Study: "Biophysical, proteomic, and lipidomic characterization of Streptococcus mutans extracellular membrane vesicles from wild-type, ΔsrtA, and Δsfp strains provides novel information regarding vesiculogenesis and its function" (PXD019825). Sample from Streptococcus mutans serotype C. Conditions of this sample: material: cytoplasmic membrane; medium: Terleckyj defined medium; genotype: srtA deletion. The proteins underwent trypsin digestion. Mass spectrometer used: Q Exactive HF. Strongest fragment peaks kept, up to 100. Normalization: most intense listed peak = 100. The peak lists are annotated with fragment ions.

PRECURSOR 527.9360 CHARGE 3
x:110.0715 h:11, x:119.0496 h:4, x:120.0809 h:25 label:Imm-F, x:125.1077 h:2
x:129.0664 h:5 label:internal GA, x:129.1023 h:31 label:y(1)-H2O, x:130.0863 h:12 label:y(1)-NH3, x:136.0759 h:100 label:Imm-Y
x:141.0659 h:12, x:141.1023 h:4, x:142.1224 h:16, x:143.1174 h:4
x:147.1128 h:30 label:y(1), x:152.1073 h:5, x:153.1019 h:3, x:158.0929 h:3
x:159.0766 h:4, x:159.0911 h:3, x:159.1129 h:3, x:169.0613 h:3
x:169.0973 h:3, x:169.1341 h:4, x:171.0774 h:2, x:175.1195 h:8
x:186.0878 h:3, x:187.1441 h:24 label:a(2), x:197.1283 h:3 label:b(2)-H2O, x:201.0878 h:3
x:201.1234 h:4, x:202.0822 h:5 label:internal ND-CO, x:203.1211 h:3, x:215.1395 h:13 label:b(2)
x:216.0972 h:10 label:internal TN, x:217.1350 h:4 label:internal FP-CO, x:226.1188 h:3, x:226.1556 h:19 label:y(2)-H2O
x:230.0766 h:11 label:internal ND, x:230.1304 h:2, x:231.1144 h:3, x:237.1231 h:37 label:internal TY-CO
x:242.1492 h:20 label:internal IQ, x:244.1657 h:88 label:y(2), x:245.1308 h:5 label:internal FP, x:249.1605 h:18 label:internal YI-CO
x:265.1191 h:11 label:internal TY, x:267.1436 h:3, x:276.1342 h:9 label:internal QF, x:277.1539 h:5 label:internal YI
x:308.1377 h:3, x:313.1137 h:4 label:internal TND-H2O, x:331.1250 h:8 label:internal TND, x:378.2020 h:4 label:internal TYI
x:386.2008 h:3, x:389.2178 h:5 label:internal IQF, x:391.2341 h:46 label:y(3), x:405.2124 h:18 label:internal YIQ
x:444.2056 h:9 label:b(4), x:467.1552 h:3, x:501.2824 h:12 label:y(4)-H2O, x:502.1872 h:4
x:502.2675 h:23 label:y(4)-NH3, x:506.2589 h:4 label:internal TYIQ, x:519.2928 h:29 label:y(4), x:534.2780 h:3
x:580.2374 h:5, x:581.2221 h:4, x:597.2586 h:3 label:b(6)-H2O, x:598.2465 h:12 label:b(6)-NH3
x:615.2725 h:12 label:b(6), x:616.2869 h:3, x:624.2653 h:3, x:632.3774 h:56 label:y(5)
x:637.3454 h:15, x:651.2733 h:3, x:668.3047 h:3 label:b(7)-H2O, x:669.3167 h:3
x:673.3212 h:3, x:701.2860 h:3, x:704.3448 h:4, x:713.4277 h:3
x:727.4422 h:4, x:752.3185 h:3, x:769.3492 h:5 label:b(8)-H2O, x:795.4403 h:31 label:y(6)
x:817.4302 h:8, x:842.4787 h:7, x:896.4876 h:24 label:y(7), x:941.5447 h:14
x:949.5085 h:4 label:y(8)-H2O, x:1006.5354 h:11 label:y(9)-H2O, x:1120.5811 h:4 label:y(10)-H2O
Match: LTNDNGATYIQFPK
ID confidence: 0.99
Alternative assignments: none found
Mods: none | Calculated mass: 1580.7835 Da | Precursor error: +1.7 ppm | Bonds covered: 10 of 13 | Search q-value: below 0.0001 | From protein: PTS mannose/fructose/sorbose transporter family subunit IID (IGS65_009085, A0AAX1K2R3) | Residues: 214-227 | Taxon: Streptococcus mutans